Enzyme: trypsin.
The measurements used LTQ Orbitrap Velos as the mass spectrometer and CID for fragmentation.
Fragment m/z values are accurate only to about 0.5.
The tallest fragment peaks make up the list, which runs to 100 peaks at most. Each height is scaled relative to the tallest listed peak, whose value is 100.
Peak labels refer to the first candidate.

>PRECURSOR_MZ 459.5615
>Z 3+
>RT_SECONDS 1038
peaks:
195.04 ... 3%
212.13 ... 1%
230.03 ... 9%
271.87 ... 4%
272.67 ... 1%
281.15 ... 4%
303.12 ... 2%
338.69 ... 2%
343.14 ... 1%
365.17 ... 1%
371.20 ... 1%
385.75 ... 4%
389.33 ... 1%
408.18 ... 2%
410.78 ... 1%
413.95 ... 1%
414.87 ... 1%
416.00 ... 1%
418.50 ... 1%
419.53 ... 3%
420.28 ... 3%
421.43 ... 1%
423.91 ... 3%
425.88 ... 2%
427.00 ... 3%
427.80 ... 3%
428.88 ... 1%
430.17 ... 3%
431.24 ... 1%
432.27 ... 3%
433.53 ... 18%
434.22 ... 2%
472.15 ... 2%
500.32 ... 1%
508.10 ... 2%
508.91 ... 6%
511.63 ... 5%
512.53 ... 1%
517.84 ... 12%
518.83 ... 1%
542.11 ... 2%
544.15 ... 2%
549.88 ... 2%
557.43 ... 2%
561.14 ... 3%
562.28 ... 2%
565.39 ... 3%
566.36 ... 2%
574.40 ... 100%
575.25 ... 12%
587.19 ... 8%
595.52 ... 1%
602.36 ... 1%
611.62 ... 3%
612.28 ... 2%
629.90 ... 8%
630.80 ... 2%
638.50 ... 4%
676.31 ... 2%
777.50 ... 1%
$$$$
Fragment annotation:
303.12 → y2
432.27 → y3
561.14 → y4
281.15 → y4++
676.31 → y5
338.69 → y5++
517.84 → y8++
574.40 → y9++
638.50 → y10++
230.03 → b2
Sequences that fit:
- TQIEQTN[Deamidated]EERK | 95%
Monoisotopic mass: 1375.6579 Da | Error: +3.4 ppm | Backbone bonds with an ion: 7 of 10 | Measured neutral mass: 1375.663 Da